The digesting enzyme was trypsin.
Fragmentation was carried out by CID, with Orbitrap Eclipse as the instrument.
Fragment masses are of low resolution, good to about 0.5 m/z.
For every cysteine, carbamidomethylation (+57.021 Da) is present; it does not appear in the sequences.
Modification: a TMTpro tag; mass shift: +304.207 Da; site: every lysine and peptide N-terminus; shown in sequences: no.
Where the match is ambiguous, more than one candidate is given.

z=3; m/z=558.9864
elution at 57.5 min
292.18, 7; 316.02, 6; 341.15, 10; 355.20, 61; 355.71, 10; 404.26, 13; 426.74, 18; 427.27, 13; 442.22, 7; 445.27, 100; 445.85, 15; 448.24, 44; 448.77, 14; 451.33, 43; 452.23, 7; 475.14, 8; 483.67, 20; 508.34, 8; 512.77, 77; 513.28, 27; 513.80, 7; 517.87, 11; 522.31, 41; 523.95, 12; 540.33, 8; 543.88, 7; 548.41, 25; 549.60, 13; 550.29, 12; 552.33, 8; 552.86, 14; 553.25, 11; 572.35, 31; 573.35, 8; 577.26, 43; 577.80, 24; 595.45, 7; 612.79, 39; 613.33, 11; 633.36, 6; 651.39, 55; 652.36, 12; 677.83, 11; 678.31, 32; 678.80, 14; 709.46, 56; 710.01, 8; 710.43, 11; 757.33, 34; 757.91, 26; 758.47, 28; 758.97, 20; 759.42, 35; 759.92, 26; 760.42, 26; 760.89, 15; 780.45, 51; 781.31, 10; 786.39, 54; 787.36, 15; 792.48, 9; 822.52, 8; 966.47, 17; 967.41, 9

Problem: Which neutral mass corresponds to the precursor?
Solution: It comes to 1673.937 Da, via (m/z − 1.00728) × 3.

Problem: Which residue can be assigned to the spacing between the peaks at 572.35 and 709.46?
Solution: Observed 137.11, residue mass 137.06, matched to histidine (H).

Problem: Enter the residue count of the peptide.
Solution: Residue count: 9.

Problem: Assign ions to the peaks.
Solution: y1+ (451.33), y2+ (522.31), y3+ (651.39), y4+ (780.45), y5+ (966.47), y5++ (483.67), y6++ (552.33), b1+ (404.26), b3+ (572.35), b4+ (709.46), b4++ (355.20), b5++ (448.24), b6++ (512.77), b7++ (577.26), b8++ (612.79), y3-H2O+ (633.36), parent-H2O+++ (553.25), y1+ isotope (452.23), b3+ isotope (573.35), y3+ isotope (652.36), y4+ isotope (781.31), y5+ isotope (967.41)

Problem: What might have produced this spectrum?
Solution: VPAHWEEAK
Confidence in the match: confident, 99%
Other candidates: none in contention